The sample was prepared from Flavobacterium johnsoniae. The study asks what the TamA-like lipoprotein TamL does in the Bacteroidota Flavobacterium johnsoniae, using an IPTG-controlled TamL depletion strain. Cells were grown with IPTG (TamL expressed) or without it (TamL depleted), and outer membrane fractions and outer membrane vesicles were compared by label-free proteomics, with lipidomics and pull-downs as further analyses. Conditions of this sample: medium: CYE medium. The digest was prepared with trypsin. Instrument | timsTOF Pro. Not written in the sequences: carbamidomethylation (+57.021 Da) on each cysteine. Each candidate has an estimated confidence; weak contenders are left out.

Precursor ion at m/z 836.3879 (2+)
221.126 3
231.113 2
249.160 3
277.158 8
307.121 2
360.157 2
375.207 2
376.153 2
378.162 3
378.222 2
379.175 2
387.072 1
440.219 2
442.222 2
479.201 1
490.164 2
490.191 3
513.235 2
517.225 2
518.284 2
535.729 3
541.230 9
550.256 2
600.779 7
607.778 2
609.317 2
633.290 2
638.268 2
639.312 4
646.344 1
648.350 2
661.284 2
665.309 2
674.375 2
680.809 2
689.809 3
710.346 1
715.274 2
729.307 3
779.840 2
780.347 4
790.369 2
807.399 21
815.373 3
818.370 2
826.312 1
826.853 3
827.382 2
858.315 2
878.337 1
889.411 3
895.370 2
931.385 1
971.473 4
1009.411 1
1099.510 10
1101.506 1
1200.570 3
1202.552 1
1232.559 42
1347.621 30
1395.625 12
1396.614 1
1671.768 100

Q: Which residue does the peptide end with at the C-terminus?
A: Lysine, symbol K.

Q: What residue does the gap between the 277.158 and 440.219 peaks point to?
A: Taking the difference yields 163.061, in agreement with tyrosine (Y), residue mass 163.063.

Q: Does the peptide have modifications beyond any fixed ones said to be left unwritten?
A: Negative.

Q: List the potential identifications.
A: LYYPNDEMQKNEK
How sure: 99%

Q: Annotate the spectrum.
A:
1671.768: parent
1232.559: y10
1395.625: y11
277.158: b2
490.191: internal-YPND
249.160: a2
689.809: b11-H2O++
889.411: y7-NH3
440.219: b3
518.284: y4
633.290: b10-NH3++
779.840: y12++
895.370: b7
827.382: parent-H2O++
607.778: y10-H2O++
1396.614: b11
1009.411: b8-NH3
646.344: y5

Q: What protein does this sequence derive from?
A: Starch-binding associating with outer membrane (SAMN05444388_10230, A0A1M5IBU1), residues 469 to 481.